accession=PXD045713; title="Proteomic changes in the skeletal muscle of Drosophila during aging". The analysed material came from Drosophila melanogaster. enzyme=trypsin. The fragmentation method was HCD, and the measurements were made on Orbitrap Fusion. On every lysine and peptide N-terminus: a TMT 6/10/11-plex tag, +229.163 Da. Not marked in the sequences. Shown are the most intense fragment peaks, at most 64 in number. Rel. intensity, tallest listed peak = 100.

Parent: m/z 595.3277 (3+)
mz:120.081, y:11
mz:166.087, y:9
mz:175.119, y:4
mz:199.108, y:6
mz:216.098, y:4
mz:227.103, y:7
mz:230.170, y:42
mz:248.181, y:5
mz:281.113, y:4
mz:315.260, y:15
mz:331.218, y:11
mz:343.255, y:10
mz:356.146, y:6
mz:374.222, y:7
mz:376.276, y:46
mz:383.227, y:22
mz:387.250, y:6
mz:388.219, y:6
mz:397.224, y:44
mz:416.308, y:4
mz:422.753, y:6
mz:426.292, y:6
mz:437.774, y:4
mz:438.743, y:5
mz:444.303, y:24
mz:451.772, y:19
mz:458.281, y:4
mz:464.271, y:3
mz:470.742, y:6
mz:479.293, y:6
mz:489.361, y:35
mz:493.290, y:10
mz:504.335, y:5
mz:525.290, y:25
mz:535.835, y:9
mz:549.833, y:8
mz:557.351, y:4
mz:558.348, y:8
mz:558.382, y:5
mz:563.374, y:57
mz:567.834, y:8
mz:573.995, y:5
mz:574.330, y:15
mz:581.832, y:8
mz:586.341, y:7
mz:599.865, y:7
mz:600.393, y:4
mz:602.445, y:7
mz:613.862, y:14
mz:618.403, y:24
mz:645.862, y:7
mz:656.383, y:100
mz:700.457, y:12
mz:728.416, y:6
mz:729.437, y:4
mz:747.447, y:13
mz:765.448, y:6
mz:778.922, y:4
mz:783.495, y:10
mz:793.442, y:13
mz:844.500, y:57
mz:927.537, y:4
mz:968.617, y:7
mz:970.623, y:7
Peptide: TLPDHM[Oxidation]PEELK (secure)
Modified residues: oxidation on M6; Monoisotopic mass: 1782.9592 Da; Error: +1.2 ppm; Explained intensity: 55%; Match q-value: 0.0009; Protein's organism: Drosophila melanogaster; Stretches of unproven order: P3-D4
Peak labels: 656.383: b4, 844.500: y5, 376.276: y1, 397.224: b5^2, 230.170: cleaved tag, 489.361: y2, 444.303: b2, 618.403: y3, 793.442: b5, 747.447: y4, 331.218: b1, 227.103: int PE, 356.146: int PEE, 426.292: b2-18, 199.108: int PE-28, 388.219: b5-18^2, 470.742: b6^2, 422.753: y5^2, 765.448: a5, 573.995: precursor-64^3, 729.437: y4-18, 600.393: y3-18, 927.537: y6-64, 416.308: a2